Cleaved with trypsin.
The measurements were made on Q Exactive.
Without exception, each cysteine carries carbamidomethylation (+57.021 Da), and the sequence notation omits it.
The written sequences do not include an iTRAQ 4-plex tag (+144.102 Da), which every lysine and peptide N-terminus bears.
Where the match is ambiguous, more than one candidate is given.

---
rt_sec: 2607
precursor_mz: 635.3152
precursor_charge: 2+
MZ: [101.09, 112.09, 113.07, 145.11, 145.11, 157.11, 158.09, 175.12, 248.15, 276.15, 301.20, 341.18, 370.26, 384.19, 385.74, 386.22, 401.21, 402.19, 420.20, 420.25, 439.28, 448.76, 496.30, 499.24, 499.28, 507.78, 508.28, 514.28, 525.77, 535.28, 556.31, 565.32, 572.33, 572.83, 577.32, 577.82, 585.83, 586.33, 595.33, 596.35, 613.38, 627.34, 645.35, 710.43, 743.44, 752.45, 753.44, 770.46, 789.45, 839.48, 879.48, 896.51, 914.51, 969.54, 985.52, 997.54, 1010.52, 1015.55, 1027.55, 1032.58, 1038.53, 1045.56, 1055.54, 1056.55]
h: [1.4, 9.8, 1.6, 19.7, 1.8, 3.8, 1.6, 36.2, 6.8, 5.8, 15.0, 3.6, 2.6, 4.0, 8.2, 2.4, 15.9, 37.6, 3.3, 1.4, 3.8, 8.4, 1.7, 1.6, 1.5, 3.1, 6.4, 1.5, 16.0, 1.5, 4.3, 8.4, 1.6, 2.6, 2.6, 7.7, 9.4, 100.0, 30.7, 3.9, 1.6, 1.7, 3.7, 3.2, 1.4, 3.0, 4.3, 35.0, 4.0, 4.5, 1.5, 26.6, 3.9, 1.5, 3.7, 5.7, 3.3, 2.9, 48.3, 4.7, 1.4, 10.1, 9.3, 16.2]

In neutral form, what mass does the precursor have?
Taking the proton mass 1.00728 off the m/z and then multiplying by 2 gives 1268.616 Da.

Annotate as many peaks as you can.
  112.09 immonium R-NH3
  145.11 whole tag
  157.11 y1-H2O
  158.09 y1-NH3
  175.12 y1
  248.15 a1
  276.15 b1
  370.26 PK internal
  384.19 y3-NH3
  385.74 y5^2
  386.22 b5-H3PO4^2
  401.21 y3
  402.19 b3-H3PO4
  420.25 y6-H3PO4^2
  448.76 y7-H3PO4^2
  499.24 b4-H3PO4
  499.28 b7-H3PO4^2
  586.33 precursor-H3PO4^2
  596.35 PKPE internal
  752.45 y5-H2O
  753.44 y5-NH3
  770.46 y5
  839.48 y6-H3PO4
  896.51 y7-H3PO4
  997.54 b7-H3PO4

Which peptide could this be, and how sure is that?
MGS(ph)PKPER - almost certain

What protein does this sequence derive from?
Zinc finger CCCH domain-containing protein 18 (Zc3h18, Q0P678), residues 861 to 868.

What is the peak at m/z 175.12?
The ion y1 accounts for m/z 175.12: the last residue (R), charge 1+.

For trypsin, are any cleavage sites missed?
There are none.